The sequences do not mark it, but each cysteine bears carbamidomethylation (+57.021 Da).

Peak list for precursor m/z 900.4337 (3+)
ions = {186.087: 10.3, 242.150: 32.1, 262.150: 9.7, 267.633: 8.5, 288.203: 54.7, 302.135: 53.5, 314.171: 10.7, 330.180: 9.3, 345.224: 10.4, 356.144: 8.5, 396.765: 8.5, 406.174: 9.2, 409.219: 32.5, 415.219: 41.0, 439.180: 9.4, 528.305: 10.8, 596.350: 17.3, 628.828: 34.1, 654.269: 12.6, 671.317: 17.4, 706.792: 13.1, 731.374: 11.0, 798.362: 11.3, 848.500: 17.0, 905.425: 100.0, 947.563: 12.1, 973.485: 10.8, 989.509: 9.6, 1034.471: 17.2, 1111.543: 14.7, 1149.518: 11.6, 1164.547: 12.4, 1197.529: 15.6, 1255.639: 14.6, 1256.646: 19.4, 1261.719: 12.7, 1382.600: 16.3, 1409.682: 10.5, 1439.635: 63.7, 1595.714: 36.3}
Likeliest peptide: TAELLQVANYGVGGQYEPHFDFSR as its M+1 isotope [fairly high, 90%]
Elemental formula: C122H176N32O38
Theoretical neutral mass: 2697.2823 Da
Intensity explained: 59%
Marked peaks:
186.087 → int AN
242.150 → int LQ
262.150 → y2
302.135 → b3
314.171 → int AEL
406.174 → int ANYG
409.219 → y3
415.219 → b4
528.305 → b5
671.317 → y5
798.362 → y14 2+
905.425 → y7
1034.471 → y8
1197.529 → y9
1382.600 → y11
1439.635 → y12
1595.714 → y14

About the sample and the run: The sample is from Homo sapiens. Sample conditions: strain: primary adipose-derived stem cells; medium: StemPro E8 serum- and albumin-free medium; time: 24 h preconditioning; method: nanoUPLC C18 reversed phase, Q Exactive Plus, positive mode, label-free. Digestion enzyme: trypsin. How were the ions fragmented? By HCD.